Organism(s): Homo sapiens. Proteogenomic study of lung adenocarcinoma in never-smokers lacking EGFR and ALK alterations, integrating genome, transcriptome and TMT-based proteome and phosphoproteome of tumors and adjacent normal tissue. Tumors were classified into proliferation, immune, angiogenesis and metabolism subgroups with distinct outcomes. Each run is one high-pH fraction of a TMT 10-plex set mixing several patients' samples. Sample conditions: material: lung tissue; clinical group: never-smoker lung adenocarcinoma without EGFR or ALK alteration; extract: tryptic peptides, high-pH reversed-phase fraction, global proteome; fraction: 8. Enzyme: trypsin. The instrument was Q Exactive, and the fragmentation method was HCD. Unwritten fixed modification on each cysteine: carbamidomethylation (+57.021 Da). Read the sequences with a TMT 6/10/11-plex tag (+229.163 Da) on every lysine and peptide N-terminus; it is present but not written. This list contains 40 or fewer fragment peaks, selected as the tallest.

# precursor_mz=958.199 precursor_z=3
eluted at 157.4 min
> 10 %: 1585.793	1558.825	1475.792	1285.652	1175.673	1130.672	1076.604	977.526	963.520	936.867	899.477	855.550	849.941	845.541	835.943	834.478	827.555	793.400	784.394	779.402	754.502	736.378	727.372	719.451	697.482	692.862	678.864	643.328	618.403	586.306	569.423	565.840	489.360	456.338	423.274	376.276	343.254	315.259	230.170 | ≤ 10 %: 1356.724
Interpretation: ILLQGTPVAQM(+15.99)TEDAVDAERLK
Estimated confidence: 98%
Alternatives: none close
Modifications: oxidation on M11 | Share of listed intensity explained: 53% | Bonds covered: 11 of 21 | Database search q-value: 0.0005 | Source protein: Complement C3 (C3, P01024) | Protein positions: 980-1001 | Species: Homo sapiens | Order not fixed by the main ion series: P7-M11, T12-D14, A15-D17, A18-R20
Matched peaks: {"intact tag": 230.170, "a1": 315.259, "b1": 343.254, "y1": 376.276, "y5++": 423.274, "b2": 456.338, "y2": 489.360, "y8++": 565.840, "b3": 569.423, "y10-H2O++": 678.864, "b4": 697.482, "b5": 754.502, "a6": 827.555, "y5": 845.541, "b6": 855.550, "parent-CH4SO+++": 936.867, "y8": 1130.672, "y10-H2O": 1356.724, "y11": 1475.792, "y12-CH4SO": 1558.825}